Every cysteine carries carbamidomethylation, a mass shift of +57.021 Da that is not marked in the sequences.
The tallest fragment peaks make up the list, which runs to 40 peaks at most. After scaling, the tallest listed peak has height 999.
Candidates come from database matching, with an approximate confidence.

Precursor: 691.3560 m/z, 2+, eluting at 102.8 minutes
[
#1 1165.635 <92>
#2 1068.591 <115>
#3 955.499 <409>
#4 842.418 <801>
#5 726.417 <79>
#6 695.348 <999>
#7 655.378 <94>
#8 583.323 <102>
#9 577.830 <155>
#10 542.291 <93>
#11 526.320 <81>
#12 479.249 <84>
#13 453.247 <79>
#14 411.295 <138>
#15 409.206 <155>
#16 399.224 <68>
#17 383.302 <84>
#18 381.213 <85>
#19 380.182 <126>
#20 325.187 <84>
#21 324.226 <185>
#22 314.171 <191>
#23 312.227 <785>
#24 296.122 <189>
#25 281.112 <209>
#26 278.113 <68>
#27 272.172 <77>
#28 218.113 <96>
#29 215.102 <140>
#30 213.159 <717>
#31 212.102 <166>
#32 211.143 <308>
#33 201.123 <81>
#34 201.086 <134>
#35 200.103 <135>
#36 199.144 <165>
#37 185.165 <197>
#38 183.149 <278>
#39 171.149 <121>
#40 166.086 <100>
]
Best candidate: ESPLLFPYYPR, confident
Intensity explained: 38% | Cleavages seen: 6 of 10 | Neutral mass: 1380.697 Da
Ions assigned:
[
#1 1165.635 <92> y9
#2 1068.591 <115> y8
#3 955.499 <409> y7
#4 842.418 <801> y6
#5 726.417 <79> ?
#6 695.348 <999> y5
#7 655.378 <94> ?
#8 583.323 <102> y9 2+
#9 577.830 <155> ?
#10 542.291 <93> ?
#11 526.320 <81> ?
#12 479.249 <84> ?
#13 453.247 <79> ?
#14 411.295 <138> ?
#15 409.206 <155> b4-H2O
#16 399.224 <68> ?
#17 383.302 <84> ?
#18 381.213 <85> ?
#19 380.182 <126> ?
#20 325.187 <84> ?
#21 324.226 <185> internal PLL
#22 314.171 <191> ?
#23 312.227 <785> ?
#24 296.122 <189> b3-H2O
#25 281.112 <209> ?
#26 278.113 <68> ?
#27 272.172 <77> y2
#28 218.113 <96> ?
#29 215.102 <140> ?
#30 213.159 <717> ?
#31 212.102 <166> ?
#32 211.143 <308> ?
#33 201.123 <81> ?
#34 201.086 <134> ?
#35 200.103 <135> ?
#36 199.144 <165> ?
#37 185.165 <197> ?
#38 183.149 <278> ?
#39 171.149 <121> ?
#40 166.086 <100> ?
]

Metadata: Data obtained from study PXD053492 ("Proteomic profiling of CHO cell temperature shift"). Organism of origin: Cricetulus griseus. Experimental condition: strain: CHO-K1 (monoclonal antibody producing); material: cells; medium: SFM-II; treatment: temperature shift to 31 °C. Enzyme: trypsin. Fragment spectra were generated by HCD and measured on Orbitrap Eclipse.